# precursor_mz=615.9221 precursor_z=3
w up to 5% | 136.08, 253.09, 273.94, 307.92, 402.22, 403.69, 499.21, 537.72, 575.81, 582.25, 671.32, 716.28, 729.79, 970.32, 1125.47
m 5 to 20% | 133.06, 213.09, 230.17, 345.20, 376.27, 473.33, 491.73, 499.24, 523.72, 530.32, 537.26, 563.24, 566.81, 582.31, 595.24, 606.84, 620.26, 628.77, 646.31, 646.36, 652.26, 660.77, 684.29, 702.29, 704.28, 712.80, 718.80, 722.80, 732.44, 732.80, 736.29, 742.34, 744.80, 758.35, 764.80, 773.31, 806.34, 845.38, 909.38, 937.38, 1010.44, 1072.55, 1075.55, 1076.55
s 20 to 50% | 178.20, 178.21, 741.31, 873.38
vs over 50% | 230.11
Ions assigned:
y1 +N: 133.06
y2 +P: 230.11
y9: 909.38
b1 +[TMT6plex]-D: 345.20
b2 +G: 402.22
b4 +PM[Oxidation]: 646.31
b5 +C[Carbamidomethyl]: 806.34
b6 +M: 937.38
b7^2+ +H: 537.72
b8^2+ +D: 595.24
b9^2+ +N: 652.26
b10^2+ +Q: 716.28
b11^2+ +G: 744.80
b12^2+ +G: 773.31
y2-NH3: 213.09
b4-CH4SO: 582.31
b5-CH4SO: 742.34
b6-CH4SO: 873.38
b7-CH4SO: 1010.44
b8-CH4SO: 1125.47
b11-NH3^2+: 736.29
b12-NH3^2+: 764.80
cleaved tag: 230.17
Matches:
1) [TMT6plex]-DGPM[Oxidation]C[Carbamidomethyl]MHDNQGGAPN	95%
Calculated mass: 1844.7443 Da
Mass error: +0.1 ppm
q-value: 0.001
Source protein: Catalase (Cat, P24270)
Position in protein: 389-403
Organism: Mus musculus
Measured neutral mass: 1844.744 Da
Specificity: one end was not made by the enzyme
Order taken from the database: P3-M4

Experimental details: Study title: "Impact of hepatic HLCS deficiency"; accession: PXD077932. The analysed material came from Mus musculus. Conditions of this sample: run type: fraction series; material: liver; genotype: Hlcs floxed; time: 24 h fasted; tmt mix: eGFP-injected control and iCre-injected Hlcs liver knockout; fraction: 17. Proteolysis was carried out with trypsin. The instrument was Orbitrap Fusion Lumos, and the fragmentation method was HCD.